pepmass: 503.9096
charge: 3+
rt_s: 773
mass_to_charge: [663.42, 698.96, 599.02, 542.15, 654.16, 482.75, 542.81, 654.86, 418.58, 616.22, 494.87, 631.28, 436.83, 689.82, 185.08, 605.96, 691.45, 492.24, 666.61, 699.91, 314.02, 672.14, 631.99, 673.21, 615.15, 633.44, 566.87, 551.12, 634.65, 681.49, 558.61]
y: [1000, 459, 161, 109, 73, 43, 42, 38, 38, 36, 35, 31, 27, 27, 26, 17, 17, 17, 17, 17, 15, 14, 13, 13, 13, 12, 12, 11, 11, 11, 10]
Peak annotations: y8^2 (542.15), y9^2 (599.02), y10^2 (663.42), y11^2 (698.96), b2 (185.08), b6 (631.28), y10-H2O^2 (654.16), y11-H2O^2 (689.82)
Proposed peptides: {"IAELGM(+15.99)M(+15.99)HRYEK": "strong"}
Elemental formula: C64H104N18O20S2
Calculated monoisotopic mass: 1508.7116 Da
Precursor mass error: -3.0 ppm
Share of listed intensity explained: 80%
Bonds covered: 5 of 11
Protein match: Threonine--tRNA ligase (thrS, A0A2T5IQX5)
Measured neutral mass: 1508.707 Da

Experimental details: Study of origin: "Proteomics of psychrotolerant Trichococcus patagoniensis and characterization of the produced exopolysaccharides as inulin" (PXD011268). Species: Trichococcus patagoniensis. The sample: strain: DSM 18806T; material: cells; treatment: growth at 30 °C; extract: French press lysate, in-gel tryptic digest; fraction: gel slice b. The peptides come from proteins digested with trypsin. These are CID spectra acquired on LTQ Orbitrap. Fragment tolerance: 0.5 m/z.